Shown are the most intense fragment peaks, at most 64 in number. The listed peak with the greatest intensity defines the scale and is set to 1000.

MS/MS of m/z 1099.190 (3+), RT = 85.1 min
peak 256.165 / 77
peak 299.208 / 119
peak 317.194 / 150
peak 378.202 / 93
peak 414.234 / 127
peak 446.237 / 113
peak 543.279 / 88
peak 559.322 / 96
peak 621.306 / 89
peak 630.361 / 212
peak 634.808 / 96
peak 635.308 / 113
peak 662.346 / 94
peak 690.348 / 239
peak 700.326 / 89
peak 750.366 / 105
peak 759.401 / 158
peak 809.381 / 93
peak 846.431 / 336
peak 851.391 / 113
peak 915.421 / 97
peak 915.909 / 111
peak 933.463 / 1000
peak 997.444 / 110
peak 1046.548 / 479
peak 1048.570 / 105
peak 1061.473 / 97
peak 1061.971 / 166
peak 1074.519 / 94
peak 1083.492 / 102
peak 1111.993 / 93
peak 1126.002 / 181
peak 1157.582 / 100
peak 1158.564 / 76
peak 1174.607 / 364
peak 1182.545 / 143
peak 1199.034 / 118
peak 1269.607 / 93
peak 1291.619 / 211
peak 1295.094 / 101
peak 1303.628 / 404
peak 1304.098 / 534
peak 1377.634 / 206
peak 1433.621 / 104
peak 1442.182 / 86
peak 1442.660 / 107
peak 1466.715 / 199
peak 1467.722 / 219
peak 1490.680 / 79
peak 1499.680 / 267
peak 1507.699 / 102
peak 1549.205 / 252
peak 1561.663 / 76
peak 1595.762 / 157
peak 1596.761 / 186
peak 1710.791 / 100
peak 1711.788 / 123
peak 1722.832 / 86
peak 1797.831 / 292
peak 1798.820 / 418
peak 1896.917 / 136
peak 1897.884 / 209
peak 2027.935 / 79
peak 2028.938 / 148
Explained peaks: 299.208 (b3); 317.194 (y3); 414.234 (b4); 446.237 (y4); 543.279 (b5); 559.322 (y5); 630.361 (y6); 634.808 (b11^2); 635.308 (b11^2 isotope); 690.348 (b6); 700.326 (b12^2); 759.401 (y7); 846.431 (y8); 915.421 (b16^2); 933.463 (y9); 1046.548 (y10); 1061.473 (b18^2); 1061.971 (b18^2 isotope); 1074.519 (b9); 1157.582 (y11-NH3); 1174.607 (y11); 1295.094 (y23-NH3^2); 1466.715 (y13); 1467.722 (y13 isotope); 1490.680 (y26-NH3^2); 1595.762 (y14); 1596.761 (y14 isotope); 1710.791 (y15); 1711.788 (y15 isotope); 1797.831 (y16); 1798.820 (y16 isotope); 1896.917 (y17); 2027.935 (y18); 2028.938 (y18 isotope)
First choice: AKVDEFPLC[Propionamide]GHMVSDEYEQLSSEALEAAR
Reliability: likely, 70%
Observed mass: 3294.548 Da

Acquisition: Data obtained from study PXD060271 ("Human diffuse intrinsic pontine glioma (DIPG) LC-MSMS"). In terms of species, the sample is from Homo sapiens. Recorded for this sample: material: cells; extract: anti-Flag immunoprecipitation. The enzyme used for digestion was trypsin. Instrument: Q Exactive HF, HCD.